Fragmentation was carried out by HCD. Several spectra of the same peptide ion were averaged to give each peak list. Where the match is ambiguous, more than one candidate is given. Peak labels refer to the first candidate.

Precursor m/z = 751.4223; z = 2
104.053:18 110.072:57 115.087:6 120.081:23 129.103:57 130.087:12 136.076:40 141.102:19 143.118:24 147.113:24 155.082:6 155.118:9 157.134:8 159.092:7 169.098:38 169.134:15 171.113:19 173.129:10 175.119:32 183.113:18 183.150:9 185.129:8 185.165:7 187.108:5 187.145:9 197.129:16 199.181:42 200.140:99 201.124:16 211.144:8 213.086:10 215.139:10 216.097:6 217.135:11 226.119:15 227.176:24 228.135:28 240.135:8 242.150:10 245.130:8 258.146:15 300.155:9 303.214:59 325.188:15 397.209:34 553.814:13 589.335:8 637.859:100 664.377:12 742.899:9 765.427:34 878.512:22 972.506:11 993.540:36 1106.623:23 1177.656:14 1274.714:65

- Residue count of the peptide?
  Number of residues: 13.

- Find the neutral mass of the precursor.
  Multiplying (m/z − 1.00728) by 2 gives a neutral mass of 1500.830 Da.

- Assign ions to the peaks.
  175.119 y1 +R | 303.214 y2 +K | 664.377 y5 +FVD | 765.427 y6 +T | 878.512 y7 +I | 993.540 y8 +D | 1106.623 y9 +L | 553.814 y9++ | 1177.656 y10 +A | 589.335 y10++ | 1274.714 y11 +P | 637.859 y11++ | 228.135 b2 +NL | 325.188 b3 +P | 200.140 a2 | 141.102 internal PA-CO | 157.134 internal AL-CO | 169.098 internal PA | 183.150 internal LP-CO | 185.129 internal AL | 187.145 internal IT-CO | 197.129 internal IT-H2O | 211.144 internal LP | 215.139 internal IT | 300.155 internal ALD | 397.209 internal PALD | 120.081 F immonium

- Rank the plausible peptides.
  - NLPALDITFVDKR - 99%

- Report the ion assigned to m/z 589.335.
  At m/z 589.335: y10++, corresponding to the last 10 residues (ALDITFVDKR), charge 2+.

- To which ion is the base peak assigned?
  The ion y11++ gives the peak at m/z 637.859; it corresponds to the last 11 residues (PALDITFVDKR), charge 2+.

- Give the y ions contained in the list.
  y1, y2, y5, y6, y7, y8, y9, y10 and y11.